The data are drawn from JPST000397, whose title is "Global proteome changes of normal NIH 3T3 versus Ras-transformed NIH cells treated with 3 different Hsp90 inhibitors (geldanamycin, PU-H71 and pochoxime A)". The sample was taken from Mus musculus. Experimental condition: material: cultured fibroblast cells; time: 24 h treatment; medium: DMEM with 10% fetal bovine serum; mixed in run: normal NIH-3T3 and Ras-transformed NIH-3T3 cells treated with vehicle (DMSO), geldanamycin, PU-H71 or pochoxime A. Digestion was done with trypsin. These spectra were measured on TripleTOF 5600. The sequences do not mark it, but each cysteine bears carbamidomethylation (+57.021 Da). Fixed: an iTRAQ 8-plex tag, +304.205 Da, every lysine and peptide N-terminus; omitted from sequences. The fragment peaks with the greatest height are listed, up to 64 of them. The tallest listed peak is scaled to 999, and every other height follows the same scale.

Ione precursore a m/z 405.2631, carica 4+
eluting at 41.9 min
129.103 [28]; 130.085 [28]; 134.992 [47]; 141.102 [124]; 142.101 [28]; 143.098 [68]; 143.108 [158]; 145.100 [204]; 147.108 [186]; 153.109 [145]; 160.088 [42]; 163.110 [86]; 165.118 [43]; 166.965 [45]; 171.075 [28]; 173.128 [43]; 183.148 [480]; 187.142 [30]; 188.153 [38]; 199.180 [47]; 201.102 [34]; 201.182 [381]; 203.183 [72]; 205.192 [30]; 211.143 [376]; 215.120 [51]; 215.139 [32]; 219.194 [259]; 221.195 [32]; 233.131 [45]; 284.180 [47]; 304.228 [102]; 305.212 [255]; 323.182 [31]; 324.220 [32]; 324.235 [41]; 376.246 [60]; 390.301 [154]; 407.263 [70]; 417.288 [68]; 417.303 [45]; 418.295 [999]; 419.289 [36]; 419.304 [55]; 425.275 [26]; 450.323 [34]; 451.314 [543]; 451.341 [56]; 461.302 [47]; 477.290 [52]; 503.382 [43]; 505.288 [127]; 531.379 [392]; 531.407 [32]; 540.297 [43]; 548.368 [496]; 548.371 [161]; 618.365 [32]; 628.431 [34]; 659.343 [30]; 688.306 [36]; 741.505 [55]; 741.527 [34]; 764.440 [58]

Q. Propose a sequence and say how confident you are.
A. IIPLLTDPK (near certain, 99%)

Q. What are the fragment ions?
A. y1+ 451.314, y2+ 548.371, y4+ 764.440, b1+ 418.295, b2+ 531.379, b3+ 628.431, b4+ 741.527, a1+ 390.301, a2+ 503.382, int. PLLT 425.275, int. PLLTD 540.297, whole tag 305.212

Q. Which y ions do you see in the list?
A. y1, y2 and y4.

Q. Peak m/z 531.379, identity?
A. Peak at m/z 531.379, assigned b2+: the first 2 residues (II), charge 1+.

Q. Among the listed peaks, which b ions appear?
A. b1, b2, b3 and b4.